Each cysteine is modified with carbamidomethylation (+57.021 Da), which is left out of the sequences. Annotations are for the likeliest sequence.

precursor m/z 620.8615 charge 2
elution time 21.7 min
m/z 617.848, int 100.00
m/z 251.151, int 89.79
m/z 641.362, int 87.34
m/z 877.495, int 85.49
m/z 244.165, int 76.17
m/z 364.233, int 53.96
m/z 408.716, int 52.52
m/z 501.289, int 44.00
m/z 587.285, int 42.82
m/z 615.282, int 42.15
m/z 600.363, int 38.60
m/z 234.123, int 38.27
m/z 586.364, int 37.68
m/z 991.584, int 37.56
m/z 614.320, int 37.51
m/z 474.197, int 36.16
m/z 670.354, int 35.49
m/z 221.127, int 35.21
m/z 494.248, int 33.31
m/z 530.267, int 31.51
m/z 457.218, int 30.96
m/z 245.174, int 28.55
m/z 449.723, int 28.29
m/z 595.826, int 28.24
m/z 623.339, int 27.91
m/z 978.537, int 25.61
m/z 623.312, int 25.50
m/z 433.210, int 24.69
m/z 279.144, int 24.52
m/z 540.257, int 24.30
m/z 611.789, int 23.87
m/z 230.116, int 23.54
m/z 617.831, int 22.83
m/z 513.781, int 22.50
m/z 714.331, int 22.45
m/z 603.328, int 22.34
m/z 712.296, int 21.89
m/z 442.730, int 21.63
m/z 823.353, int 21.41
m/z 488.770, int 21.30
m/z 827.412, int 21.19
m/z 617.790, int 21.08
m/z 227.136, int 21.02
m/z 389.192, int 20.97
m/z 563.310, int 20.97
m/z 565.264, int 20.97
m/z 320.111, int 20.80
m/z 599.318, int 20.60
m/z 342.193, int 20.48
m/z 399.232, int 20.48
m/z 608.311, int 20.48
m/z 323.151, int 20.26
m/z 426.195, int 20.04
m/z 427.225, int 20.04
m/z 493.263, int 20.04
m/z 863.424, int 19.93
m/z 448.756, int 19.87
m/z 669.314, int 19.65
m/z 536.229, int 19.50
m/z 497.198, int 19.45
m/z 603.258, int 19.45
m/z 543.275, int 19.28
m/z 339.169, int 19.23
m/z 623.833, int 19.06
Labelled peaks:
y2	244.165
y7	641.362
y9	877.495
b2	251.151
b3	364.233
b4	501.289
b5	600.363
b9²⁺	448.756
y2-NH3	227.136
Proposed sequence: LHLHVPAGATPK
Conf.: confident, 99%
Alternatives: none in contention
Mods: none
Theoretical neutral mass: 1239.7088 Da
Bonds covered: 6 of 11
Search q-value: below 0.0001
Observed mass: 1239.708 Da
Stretches of unproven order: L1-H2, P6-A9, P11-K12

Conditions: The sample was sourced from Arabidopsis thaliana. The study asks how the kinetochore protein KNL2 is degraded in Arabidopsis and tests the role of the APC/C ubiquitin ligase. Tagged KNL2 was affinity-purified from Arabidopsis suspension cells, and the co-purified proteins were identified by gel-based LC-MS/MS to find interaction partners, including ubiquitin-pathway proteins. Sample details: extract: IgG bead affinity purification, in-gel tryptic digest. Protein cleavage by trypsin. Instrument for these spectra: maXis.